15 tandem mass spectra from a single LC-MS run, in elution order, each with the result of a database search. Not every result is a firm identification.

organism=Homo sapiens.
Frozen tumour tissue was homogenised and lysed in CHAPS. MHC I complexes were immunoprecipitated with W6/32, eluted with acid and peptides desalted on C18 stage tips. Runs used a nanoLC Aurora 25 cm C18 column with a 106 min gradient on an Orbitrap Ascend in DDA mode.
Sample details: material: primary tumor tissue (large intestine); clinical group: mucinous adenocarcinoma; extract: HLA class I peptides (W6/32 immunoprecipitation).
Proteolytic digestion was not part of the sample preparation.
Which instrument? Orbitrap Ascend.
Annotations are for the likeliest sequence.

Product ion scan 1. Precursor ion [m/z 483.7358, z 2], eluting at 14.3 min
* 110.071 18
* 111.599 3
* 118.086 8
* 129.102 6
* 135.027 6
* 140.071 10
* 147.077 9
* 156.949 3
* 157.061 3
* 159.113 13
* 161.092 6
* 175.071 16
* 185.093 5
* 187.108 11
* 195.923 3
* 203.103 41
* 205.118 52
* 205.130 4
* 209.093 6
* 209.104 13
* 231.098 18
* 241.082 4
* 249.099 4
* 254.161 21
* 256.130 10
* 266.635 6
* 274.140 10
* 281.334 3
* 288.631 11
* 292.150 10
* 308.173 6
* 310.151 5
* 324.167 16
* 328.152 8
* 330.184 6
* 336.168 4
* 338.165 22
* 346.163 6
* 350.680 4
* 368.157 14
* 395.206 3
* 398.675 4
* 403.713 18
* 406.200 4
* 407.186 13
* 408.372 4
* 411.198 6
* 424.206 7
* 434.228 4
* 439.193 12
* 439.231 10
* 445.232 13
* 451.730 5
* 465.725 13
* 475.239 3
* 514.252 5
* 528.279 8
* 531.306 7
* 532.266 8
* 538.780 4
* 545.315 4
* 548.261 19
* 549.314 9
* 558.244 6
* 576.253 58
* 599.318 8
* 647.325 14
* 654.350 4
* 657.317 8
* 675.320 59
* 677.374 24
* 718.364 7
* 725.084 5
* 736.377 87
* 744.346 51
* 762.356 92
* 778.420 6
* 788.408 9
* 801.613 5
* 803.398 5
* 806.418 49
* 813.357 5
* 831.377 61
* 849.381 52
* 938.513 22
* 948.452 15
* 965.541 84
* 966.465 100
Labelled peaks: 118.086: y1 +V; 205.118: y2 +S; 292.150: y3 +S; 528.279: y5 +HV; 599.318: y6 +A; 736.377: y7 +H; 231.098: b2 +TE; 368.157: b3 +H; 439.193: b4 +A; 576.253: b5 +H; 288.631: b5²⁺; 675.320: b6 +V; 338.165: b6²⁺; 762.356: b7 +S; 849.381: b8 +S; 187.108: y2-H2O; 274.140: y3-H2O; 718.364: y7-H2O; 424.206: y8-H2O²⁺; 558.244: b5-H2O; 657.317: b6-H2O; 744.346: b7-H2O; 831.377: b8-H2O; 203.103: a2; 411.198: a4; 548.261: a5; 647.325: a6; 966.465: precursor; 147.077: int SS-CO; 157.061: int SS-H2O; 175.071: int SS; 209.104: int HA; 308.173: int AHV; 324.167: int HVS; 346.163: int HAH; 395.206: int AHVS; 445.232: int HAHV; 110.071: immonium H
Top candidate: TEHAHVSSV
Conf.: 99%
Taxon: Homo sapiens

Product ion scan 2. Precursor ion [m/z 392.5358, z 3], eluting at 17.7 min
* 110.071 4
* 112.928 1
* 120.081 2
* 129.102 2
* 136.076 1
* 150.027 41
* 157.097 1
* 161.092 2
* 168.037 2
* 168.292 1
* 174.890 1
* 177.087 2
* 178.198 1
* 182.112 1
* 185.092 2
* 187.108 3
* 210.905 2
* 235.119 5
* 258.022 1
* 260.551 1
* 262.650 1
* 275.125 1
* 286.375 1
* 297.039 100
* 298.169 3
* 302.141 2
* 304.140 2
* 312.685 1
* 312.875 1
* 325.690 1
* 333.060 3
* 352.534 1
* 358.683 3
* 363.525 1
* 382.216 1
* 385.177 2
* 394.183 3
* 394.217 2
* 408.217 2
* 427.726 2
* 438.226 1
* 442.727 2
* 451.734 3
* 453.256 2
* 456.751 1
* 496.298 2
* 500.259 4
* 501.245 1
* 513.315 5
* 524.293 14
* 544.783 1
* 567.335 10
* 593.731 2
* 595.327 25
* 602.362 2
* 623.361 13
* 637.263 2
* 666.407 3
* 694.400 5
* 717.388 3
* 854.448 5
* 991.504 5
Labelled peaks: 177.087: y2 +SA; 602.362: y6; 717.388: y7 +D; 854.448: y8 +H; 427.726: y8²⁺; 991.504: y9 +H; 544.783: y10²⁺ +P; 363.525: y10³⁺; 185.092: b2 +SP; 394.183: b7²⁺; 500.259: b9²⁺ +LV; 304.140: b3-H2O; 385.177: b7-H2O²⁺; 157.097: a2; 110.071: immonium H
Top candidate: SPHHDGRLVSA
Conf.: 90%
Taxon: Homo sapiens

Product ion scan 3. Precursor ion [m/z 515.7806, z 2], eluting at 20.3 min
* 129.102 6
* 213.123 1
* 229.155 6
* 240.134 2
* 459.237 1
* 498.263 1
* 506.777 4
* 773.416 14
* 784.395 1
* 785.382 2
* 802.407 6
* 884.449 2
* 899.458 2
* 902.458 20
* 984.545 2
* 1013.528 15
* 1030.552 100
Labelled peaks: 229.155: y2 +PI; 773.416: y7; 902.458: y8 +E; 802.407: b7; 899.458: b8 +P; 884.449: y8-H2O; 240.134: b2-H2O; 784.395: b7-H2O; 785.382: b7-NH3; 506.777: precursor-H2O²⁺; 1030.552: precursor
Top candidate: KETERASPI
Conf.: 99%
Taxon: Homo sapiens

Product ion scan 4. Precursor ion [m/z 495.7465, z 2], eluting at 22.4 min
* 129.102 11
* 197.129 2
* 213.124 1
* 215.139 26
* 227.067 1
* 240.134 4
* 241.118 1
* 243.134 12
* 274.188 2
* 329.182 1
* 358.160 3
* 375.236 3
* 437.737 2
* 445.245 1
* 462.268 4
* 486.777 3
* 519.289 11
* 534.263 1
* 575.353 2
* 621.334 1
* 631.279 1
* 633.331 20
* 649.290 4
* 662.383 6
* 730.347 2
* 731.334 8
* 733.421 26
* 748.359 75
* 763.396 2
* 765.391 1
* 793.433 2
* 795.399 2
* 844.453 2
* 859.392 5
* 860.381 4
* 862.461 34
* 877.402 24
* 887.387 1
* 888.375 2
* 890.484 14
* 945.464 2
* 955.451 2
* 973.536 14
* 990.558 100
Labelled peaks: 274.188: y2 +RV; 375.236: y3 +T; 462.268: y4 +S; 519.289: y5 +G; 633.331: y6 +N; 748.359: y7 +D; 877.402: y8 +E; 243.134: b2 +LE; 358.160: b3 +D; 445.245: y4-NH3; 730.347: y7-H2O; 731.334: y7-NH3; 859.392: y8-H2O; 860.381: y8-NH3; 215.139: a2
Top candidate: LEDNGSTRV
Conf.: 99%
Taxon: Homo sapiens
Probably mixed in: KEASTTVRV (2+, m/z 495.78): 329.182: b3; 575.353: y5; 662.383: y6; 733.421: y7; 862.461: y8

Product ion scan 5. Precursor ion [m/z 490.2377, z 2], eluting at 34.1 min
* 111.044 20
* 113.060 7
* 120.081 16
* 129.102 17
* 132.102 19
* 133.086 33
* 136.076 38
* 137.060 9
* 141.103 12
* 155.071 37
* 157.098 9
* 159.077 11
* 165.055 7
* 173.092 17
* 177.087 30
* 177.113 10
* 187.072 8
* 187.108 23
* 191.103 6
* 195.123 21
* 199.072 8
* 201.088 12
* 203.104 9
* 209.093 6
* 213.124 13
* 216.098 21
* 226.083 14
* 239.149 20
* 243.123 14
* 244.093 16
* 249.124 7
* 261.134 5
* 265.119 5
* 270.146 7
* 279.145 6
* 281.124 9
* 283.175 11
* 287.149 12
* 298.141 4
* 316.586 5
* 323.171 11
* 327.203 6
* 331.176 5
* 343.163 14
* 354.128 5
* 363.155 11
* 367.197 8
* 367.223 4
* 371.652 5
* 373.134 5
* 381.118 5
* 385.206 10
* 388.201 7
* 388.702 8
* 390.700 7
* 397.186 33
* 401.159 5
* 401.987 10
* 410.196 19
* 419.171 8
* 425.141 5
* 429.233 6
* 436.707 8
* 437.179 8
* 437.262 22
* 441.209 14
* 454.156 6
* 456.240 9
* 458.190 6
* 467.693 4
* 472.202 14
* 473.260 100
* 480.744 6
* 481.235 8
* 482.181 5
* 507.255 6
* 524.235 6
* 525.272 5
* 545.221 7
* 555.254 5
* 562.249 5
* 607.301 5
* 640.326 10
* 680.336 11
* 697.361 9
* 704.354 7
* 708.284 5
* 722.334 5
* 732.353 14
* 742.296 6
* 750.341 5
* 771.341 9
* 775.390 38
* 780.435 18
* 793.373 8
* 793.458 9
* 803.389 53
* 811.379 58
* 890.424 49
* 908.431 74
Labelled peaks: 177.087: y2 +SA; 524.235: y5 +PSY; 680.336: y6 +R; 811.379: y7 +M; 908.431: y8 +P; 456.240: b4; 640.326: b6 +PS; 803.389: b7 +Y; 890.424: b8 +S; 159.077: y2-H2O; 793.373: y7-H2O; 397.186: y7-H2O²⁺; 436.707: b8-H2O²⁺; 141.103: a2; 775.390: a7; 481.235: precursor-H2O²⁺; 385.206: int PMR; 732.353: int PMRPSY; 136.076: immonium Y
Top candidate: APMRPSYSA
Conf.: 99%
Taxon: Homo sapiens

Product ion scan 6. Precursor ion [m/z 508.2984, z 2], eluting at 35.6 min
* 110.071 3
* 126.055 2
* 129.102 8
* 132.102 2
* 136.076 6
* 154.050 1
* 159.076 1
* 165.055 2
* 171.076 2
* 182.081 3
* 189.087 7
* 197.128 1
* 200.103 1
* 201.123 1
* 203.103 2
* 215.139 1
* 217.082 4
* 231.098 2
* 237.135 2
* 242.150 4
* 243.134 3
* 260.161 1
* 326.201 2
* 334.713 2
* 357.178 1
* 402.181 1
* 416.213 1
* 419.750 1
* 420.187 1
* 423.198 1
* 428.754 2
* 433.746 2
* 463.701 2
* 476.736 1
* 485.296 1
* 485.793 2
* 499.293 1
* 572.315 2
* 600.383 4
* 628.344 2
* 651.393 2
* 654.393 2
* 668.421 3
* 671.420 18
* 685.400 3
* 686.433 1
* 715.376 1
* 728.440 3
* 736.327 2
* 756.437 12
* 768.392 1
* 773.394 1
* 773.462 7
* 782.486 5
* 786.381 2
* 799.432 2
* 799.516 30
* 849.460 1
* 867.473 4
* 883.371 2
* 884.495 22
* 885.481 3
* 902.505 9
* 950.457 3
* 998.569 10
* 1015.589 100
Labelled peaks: 132.102: y1 +I; 260.161: y2 +Q; 600.383: y5 +RLA; 671.420: y6 +A; 799.516: y7 +K; 217.082: b2 +SE; 416.213: b4 +KA; 572.315: b5 +R; 685.400: b6 +L; 756.437: b7 +A; 884.495: b8 +Q; 242.150: y2-H2O; 243.134: y2-NH3; 654.393: y6-NH3; 782.486: y7-NH3; 867.473: b8-NH3; 433.746: b8-H2O²⁺; 189.087: a2; 728.440: a7; 499.293: precursor-H2O²⁺; 1015.589: precursor
Top candidate: SEKARLAQI
Conf.: 99%
Taxon: Homo sapiens

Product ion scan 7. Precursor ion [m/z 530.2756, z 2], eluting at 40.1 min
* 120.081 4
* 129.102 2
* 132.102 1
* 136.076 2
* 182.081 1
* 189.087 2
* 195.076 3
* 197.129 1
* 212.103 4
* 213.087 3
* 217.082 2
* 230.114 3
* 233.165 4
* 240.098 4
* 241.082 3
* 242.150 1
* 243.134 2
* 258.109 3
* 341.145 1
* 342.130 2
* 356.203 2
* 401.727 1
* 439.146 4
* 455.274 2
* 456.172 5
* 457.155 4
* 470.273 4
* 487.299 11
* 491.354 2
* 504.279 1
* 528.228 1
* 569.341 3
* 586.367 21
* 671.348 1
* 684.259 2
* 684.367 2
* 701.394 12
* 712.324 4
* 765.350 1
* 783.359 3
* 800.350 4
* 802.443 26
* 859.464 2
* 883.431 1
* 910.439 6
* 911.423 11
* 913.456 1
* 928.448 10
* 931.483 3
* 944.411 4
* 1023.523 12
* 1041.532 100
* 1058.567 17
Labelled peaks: 132.102: y1 +I; 487.299: y4 +RAQ; 586.367: y5 +V; 701.394: y6 +D; 802.443: y7 +T; 401.727: y7²⁺; 931.483: y8 +E; 258.109: b2 +QE; 928.448: b8; 242.150: y2-H2O; 243.134: y2-NH3; 470.273: y4-NH3; 569.341: y5-NH3; 684.367: y6-NH3; 240.098: b2-H2O; 241.082: b2-NH3; 341.145: b3-H2O; 342.130: b3-NH3; 456.172: b4-H2O; 457.155: b4-NH3; 712.324: b6-NH3; 783.359: b7-NH3; 910.439: b8-H2O; 911.423: b8-NH3; 230.114: a2; 189.087: int TD-CO; 217.082: int TD; 356.203: int RAQ; 455.274: int VRAQ
Top candidate: QETDVRAQI
Conf.: 99%
Taxon: Homo sapiens

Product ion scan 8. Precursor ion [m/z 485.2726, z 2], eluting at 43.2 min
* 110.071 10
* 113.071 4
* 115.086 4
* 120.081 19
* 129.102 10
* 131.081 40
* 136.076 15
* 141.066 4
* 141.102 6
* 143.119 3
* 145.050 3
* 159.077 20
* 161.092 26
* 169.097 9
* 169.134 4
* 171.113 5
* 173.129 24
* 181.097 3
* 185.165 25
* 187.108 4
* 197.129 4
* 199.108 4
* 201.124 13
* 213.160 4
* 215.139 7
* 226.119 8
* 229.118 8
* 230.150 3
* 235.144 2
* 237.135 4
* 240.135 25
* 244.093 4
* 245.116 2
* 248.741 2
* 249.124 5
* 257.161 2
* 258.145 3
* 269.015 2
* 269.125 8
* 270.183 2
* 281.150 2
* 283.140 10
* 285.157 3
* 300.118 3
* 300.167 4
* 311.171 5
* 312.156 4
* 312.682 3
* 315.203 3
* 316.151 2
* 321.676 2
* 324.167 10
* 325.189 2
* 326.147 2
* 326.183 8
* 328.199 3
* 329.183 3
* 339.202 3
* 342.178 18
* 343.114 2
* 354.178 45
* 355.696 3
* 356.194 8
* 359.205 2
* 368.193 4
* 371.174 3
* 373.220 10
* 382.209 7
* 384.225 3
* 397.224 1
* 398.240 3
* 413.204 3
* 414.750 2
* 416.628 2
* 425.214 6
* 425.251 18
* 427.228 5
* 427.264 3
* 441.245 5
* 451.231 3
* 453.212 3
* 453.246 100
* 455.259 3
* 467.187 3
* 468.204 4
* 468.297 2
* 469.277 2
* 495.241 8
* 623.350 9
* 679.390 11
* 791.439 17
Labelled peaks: 161.092: y2 +AA; 197.129: b2 +VP; 325.189: b4 +AG; 382.209: b5 +G; 453.246: b6 +A; 623.350: b8 +VA; 329.183: y4-H2O; 791.439: b10-H2O; 169.134: a2; 425.251: a6; 226.119: int PAG; 240.135: int AVS-H2O; 258.145: int AVS; 270.183: int VAV; 283.140: int PAGG; 285.157: int GGAV; 354.178: int PAGGA
Top candidate: VPAGGAVAVSAA
Conf.: 95%
Taxon: Homo sapiens

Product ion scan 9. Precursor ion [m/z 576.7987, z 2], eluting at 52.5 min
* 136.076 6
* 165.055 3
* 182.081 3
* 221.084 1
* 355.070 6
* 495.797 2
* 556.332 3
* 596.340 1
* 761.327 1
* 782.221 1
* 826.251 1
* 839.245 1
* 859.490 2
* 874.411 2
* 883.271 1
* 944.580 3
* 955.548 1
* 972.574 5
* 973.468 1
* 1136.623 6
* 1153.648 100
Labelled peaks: 596.340: b6
Top candidate: SPIAVQPDPASA
Conf.: 60%

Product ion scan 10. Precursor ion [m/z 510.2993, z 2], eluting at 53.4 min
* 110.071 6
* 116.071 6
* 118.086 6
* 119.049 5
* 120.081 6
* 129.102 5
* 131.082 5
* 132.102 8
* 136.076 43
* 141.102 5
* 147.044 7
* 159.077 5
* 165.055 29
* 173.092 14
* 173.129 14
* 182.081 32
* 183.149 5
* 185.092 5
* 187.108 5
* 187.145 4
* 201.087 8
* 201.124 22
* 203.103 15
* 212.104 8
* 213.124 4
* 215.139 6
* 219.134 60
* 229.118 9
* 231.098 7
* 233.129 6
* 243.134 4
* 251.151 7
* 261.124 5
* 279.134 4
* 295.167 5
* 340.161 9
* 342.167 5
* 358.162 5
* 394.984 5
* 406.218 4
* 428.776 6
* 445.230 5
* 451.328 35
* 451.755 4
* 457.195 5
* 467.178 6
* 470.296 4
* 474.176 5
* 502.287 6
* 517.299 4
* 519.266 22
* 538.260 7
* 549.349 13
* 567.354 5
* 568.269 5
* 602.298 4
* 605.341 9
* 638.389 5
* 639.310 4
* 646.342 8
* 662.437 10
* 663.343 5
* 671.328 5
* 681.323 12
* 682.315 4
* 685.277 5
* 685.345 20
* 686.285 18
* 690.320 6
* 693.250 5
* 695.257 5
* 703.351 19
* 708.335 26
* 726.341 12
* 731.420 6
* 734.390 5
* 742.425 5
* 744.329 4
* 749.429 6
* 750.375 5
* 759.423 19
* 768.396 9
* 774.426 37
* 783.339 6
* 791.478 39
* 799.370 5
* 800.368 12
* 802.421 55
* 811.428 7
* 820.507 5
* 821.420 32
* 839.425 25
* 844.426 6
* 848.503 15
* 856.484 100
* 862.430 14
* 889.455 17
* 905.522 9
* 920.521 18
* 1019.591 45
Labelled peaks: 118.086: y1 +V; 549.349: y4 +FRK; 662.437: y5 +I; 791.478: y6 +E; 920.521: y7 +E; 229.118: b2 +VE; 358.162: b3 +E; 774.426: b6 +IFR; 451.755: b7²⁺ +K; 201.124: a2; 1019.591: precursor; 120.081: immonium F
Top candidate: VEEIFRKV
Conf.: 90%
Taxon: Homo sapiens

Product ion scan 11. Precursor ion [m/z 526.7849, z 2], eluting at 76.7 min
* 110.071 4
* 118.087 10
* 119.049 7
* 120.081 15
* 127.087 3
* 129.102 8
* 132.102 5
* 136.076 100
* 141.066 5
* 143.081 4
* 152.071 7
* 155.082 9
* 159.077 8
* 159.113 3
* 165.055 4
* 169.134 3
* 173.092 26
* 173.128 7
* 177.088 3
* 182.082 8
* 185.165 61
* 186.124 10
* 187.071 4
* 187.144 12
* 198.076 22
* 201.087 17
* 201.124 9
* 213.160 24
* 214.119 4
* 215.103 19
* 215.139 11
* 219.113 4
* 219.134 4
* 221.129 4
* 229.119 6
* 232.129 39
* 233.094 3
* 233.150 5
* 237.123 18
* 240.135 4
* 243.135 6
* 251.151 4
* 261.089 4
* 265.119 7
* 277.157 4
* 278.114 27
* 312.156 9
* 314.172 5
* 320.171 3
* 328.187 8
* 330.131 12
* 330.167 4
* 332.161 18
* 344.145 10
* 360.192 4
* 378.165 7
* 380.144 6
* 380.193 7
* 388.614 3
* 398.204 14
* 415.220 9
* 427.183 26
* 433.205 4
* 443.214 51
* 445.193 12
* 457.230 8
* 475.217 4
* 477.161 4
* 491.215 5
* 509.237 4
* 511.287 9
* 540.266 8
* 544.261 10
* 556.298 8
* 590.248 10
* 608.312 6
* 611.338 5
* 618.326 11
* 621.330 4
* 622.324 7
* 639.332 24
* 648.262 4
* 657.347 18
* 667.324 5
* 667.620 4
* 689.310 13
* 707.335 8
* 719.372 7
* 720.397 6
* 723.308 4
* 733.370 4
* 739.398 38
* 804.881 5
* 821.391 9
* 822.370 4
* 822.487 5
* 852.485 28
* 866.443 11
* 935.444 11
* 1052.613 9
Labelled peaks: 132.102: y1 +I; 398.204: y3 +HE; 511.287: y4 +L; 739.398: y6 +VE; 852.485: y7 +I; 201.087: b2 +AE; 314.172: b3 +I; 243.135: y2-H2O; 380.193: y3-H2O; 622.324: y5-H2O; 173.092: a2; 110.071: immonium H
Top candidate: AEIVELHEI
Conf.: 98%
Taxon: Homo sapiens
Probably mixed in: IVDDITYNV (2+, m/z 526.27): 118.087: y1; 213.160: b2; 232.129: y2; 328.187: b3; 443.214: b4; 556.298: b5; 657.347: b6

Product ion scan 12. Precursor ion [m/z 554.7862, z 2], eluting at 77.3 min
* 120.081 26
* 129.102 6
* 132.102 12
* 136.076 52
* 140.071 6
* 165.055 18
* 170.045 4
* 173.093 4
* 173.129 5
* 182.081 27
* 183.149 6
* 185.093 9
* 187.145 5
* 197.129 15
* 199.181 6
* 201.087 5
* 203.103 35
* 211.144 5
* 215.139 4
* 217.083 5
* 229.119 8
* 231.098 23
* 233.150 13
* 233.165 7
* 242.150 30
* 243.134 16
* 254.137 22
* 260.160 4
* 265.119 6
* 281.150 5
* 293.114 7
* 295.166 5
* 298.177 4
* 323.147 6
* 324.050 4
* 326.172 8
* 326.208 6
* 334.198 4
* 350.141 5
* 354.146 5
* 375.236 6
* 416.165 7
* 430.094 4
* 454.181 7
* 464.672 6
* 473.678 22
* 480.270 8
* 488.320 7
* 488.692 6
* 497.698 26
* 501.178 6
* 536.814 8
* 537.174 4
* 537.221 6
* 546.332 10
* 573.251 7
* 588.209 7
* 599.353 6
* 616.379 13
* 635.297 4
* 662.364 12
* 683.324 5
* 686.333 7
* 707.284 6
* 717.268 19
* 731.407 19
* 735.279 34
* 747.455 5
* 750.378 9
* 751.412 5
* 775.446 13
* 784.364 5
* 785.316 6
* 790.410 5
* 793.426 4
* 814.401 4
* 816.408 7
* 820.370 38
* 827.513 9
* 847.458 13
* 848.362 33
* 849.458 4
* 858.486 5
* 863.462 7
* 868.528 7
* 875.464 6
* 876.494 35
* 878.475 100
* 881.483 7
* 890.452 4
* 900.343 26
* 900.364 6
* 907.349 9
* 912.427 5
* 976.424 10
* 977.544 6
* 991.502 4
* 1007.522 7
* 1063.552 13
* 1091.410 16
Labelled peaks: 132.102: y1 +I; 375.236: y3 +RS; 488.320: y4 +L; 616.379: y5 +Q; 731.407: y6 +D; 878.475: y7 +F; 1007.522: y8 +E; 231.098: b2 +TE; 599.353: y5-NH3; 203.103: a2; 120.081: immonium F
Top candidate: TEFDQLRSI
Conf.: 99%
Taxon: Homo sapiens

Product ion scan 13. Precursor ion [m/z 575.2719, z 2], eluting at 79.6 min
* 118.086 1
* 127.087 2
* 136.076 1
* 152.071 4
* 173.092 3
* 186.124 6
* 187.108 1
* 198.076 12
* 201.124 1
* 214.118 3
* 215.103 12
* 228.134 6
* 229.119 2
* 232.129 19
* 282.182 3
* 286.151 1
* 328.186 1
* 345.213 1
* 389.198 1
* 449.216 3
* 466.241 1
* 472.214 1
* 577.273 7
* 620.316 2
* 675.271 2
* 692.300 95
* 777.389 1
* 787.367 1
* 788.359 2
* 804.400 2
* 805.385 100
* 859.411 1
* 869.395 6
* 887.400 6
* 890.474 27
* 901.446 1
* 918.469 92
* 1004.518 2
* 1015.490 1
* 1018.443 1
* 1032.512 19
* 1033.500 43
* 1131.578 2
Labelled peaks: 286.151: b2 +RE; 472.214: b4 +GE; 887.400: b7 +WQT; 1018.443: b8 +M; 869.395: b7-H2O; 859.411: a7
Top candidate: REGEWQTMI
Conf.: 90%
Taxon: Homo sapiens
Probably mixed in: REYQDLLNV (2+, m/z 575.30): 118.086: y1; 232.129: y2; 345.213: y3; 449.216: b3; 577.273: b4; 692.300: b5; 805.385: b6; 918.469: b7; 1032.512: b8

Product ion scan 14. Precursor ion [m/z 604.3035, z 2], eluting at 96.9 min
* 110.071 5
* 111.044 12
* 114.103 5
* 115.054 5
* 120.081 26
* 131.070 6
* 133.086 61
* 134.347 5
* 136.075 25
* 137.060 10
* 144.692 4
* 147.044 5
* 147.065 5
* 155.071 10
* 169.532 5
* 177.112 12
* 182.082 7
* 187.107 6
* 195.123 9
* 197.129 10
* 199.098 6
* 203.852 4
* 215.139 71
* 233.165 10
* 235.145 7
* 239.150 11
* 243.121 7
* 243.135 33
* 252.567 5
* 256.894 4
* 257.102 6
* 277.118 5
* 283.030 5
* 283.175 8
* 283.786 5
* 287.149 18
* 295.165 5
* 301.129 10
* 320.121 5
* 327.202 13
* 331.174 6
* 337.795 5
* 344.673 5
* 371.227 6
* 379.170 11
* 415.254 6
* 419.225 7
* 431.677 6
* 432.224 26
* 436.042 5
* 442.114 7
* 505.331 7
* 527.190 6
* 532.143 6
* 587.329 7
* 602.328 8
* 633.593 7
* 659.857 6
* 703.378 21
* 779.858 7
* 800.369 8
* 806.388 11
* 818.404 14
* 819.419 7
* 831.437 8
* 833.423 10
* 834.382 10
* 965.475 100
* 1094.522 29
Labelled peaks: 295.165: y2 +YI; 432.224: y3 +H; 602.328: y5 +GI; 703.378: y6 +T; 818.404: y7 +D; 965.475: y8 +F; 1094.522: y9 +E; 243.135: b2 +LE; 215.139: a2; 277.118: int EF; 301.129: int HY; 110.071: immonium H; 120.081: immonium F; 136.075: immonium Y
Top candidate: LEFDTGIHYI
Conf.: 99%
Taxon: Homo sapiens

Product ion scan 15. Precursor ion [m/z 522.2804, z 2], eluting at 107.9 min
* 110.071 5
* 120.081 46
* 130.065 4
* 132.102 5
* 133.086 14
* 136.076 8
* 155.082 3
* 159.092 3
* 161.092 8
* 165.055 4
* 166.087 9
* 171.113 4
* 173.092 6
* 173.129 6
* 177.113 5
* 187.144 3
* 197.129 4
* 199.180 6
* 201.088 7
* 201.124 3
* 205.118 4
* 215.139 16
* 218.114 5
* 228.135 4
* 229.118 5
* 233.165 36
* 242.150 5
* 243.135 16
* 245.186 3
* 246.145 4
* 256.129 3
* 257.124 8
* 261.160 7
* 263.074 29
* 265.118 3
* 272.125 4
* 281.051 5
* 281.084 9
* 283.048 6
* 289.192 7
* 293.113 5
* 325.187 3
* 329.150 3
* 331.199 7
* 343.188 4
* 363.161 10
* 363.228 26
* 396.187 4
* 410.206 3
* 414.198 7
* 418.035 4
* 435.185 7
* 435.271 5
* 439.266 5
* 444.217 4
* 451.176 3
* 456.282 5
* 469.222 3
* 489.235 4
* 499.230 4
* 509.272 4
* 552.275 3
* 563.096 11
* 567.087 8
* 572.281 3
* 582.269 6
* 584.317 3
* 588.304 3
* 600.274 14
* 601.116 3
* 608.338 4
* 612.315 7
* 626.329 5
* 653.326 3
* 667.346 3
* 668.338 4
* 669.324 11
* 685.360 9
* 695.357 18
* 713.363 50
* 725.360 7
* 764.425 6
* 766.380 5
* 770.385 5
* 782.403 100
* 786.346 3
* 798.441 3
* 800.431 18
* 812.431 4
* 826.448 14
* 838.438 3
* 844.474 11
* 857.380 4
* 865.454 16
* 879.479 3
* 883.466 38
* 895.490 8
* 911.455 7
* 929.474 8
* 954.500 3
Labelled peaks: 161.092: y2 +AA; 218.114: y3 +G; 331.199: y4 +L; 272.125: b3 +SPS; 414.198: b5 +AA; 600.274: b6 +W; 713.363: b7 +L; 826.448: b8 +L; 883.466: b9 +G; 954.500: b10 +A; 396.187: b5-H2O; 582.269: b6-H2O; 695.357: b7-H2O; 865.454: b9-H2O; 572.281: a6; 242.150: int LGA; 256.129: int PSA; 626.329: int PSAAWL; 159.092: immonium W
Top candidate: SPSAAWLLGAA
Conf.: 99%
Taxon: Homo sapiens